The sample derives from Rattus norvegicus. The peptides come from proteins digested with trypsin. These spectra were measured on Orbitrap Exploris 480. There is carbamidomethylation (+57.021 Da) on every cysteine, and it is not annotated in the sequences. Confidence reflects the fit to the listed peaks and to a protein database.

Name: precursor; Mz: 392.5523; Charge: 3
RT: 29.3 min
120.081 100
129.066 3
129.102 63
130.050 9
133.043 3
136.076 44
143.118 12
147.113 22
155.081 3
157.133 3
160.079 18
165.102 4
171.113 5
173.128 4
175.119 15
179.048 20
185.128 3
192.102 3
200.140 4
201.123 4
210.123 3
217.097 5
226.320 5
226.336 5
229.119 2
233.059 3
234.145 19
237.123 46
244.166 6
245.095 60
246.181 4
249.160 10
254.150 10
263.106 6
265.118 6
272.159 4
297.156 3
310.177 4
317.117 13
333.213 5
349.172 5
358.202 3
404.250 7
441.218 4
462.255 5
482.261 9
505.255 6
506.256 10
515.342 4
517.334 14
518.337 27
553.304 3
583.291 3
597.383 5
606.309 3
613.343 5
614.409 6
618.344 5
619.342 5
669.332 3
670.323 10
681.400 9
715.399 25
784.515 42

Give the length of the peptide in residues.
Its length is 11 residues.

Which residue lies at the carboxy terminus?
Lysine, written K.

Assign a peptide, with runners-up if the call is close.
  FNAKPGVIDSK: secure, 99%

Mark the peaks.
147.11	y1+
234.15	y2+
349.17	y3+
462.26	y4+
618.34	y6+
715.40	y7+
358.20	y7++
129.10	y1-H2O+
272.16	y5-H2O++
245.10	b2-NH3+
254.15	int PGV
482.26	int PGVID
120.08	immonium F

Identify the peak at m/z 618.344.
You are looking at y6+ at m/z 618.344, which corresponds to the last 6 residues (GVIDSK), charge 1+.